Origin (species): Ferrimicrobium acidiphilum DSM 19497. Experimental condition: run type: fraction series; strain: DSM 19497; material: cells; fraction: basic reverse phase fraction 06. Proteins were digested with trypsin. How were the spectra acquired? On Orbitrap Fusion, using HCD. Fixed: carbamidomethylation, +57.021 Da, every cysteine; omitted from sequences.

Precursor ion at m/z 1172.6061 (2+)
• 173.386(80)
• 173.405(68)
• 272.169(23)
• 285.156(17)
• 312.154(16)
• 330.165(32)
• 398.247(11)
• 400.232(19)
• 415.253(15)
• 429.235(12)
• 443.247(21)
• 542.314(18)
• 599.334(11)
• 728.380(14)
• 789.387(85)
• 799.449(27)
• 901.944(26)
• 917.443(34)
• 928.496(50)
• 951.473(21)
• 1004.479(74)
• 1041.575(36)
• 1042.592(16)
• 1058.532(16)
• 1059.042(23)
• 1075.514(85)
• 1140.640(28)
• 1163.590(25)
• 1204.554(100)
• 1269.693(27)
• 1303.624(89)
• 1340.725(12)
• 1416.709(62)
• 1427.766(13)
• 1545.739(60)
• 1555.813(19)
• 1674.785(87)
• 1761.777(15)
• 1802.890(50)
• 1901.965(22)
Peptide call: LDTIVKEELVEASQPYEQPR
Estimated confidence: 0.99
Theoretical neutral mass: 2343.1958 Da
Explained intensity: 84%
Backbone bonds with an ion: 15 of 19
Protein: DNA topoisomerase (ATP-hydrolyzing) (gyrA, A0A0D8FTI6)
Protein's organism: Ferrimicrobium acidiphilum
Residues the ladder does not order: L1-D2, P15-E17, P19-R20
Annotated peaks: 272.17 -> y2, 312.15 -> b3-18, 330.17 -> b3, 400.23 -> y3, 415.25 -> a4, 429.24 -> internal DTIV, 443.25 -> b4, 542.31 -> b5, 789.39 -> y6, 799.45 -> b7, 901.94 -> y15^2+, 917.44 -> y7, 928.50 -> b8, 951.47 -> y16^2+, 1004.48 -> y8, 1041.58 -> b9, 1058.53 -> y18^2+, 1059.04 -> y18^2+ iso1, 1075.51 -> y9, 1140.64 -> b10, 1163.59 -> parent-18^2+, 1204.55 -> y10, 1269.69 -> b11, 1303.62 -> y11, 1340.73 -> b12, 1416.71 -> y12, 1427.77 -> b13, 1545.74 -> y13, 1555.81 -> b14, 1674.79 -> y14, 1802.89 -> y15, 1901.97 -> y16